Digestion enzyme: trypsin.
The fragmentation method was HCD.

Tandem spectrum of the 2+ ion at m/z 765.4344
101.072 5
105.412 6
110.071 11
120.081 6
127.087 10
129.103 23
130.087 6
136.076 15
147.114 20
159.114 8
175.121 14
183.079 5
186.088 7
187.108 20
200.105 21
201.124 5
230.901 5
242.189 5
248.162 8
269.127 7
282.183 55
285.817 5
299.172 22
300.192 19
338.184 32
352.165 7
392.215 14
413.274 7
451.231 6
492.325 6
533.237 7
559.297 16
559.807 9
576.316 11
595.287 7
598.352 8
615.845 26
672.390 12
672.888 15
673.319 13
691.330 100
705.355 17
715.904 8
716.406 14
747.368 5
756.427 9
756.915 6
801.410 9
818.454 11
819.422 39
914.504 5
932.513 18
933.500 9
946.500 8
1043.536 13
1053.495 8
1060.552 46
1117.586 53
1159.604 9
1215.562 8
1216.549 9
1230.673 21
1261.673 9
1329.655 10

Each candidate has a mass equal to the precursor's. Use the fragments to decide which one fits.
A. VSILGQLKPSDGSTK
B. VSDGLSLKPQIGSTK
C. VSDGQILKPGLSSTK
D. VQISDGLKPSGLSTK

VSILGQLKPSDGSTK, labeled A.

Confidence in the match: 99%
Interpreted peaks:
147.114 y1
248.162 y2
392.215 y4
691.330 y7
819.422 y8
932.513 y9
1060.552 y10
1117.586 y11
559.297 y11(2+)
1230.673 y12
615.845 y12(2+)
672.390 y13(2+)
715.904 y14(2+)
187.108 b2
300.192 b3
413.274 b4
598.352 b6
129.103 y1-H2O
130.087 y1-NH3
673.319 y7-H2O
801.410 y8-H2O
914.504 y9-H2O
1043.536 y10-NH3
282.183 b3-H2O
159.114 a2
756.427 p-H2O(2+)
756.915 p-NH3(2+)
186.088 GQ internal
201.124 SI internal
242.189 LK internal
299.172 LGQ internal
101.072 Imm-Q
672.888 y13(2+) iso1
716.406 y14(2+) iso1